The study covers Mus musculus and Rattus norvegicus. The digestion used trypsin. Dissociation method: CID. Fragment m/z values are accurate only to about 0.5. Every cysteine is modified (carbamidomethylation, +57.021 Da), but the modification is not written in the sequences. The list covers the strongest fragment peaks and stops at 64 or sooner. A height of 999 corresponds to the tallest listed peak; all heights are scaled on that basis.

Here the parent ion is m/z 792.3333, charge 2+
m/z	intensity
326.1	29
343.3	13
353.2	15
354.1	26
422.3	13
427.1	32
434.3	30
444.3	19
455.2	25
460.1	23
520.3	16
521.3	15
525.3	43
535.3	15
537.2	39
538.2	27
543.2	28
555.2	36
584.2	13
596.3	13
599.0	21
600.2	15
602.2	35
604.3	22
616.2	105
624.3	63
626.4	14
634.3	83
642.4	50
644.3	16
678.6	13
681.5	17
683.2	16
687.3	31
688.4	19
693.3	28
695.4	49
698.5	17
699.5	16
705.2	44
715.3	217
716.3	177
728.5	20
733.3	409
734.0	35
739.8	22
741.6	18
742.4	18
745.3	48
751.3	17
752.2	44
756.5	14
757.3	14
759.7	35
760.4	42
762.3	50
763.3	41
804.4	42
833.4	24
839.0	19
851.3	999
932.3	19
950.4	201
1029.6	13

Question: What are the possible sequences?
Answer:
* CICTVVAPQQTM(+15.99)C [99%]

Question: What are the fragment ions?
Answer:
326.1	y2
427.1	y3
434.3	b3
537.2	y4-H2O
555.2	y4
616.2	b5-H2O
634.3	b5
715.3	b6-H2O
733.3	b6
762.3	y6-H2O
804.4	b7
851.3	y7
950.4	y8

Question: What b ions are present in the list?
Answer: b3, b5, b6 and b7.

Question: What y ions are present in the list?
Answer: y2, y3, y4, y7 and y8.

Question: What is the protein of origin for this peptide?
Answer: Noelin (Olfm1, O88998, Mus musculus), residues 73 to 85 (not unique: other genes encoding it, 1).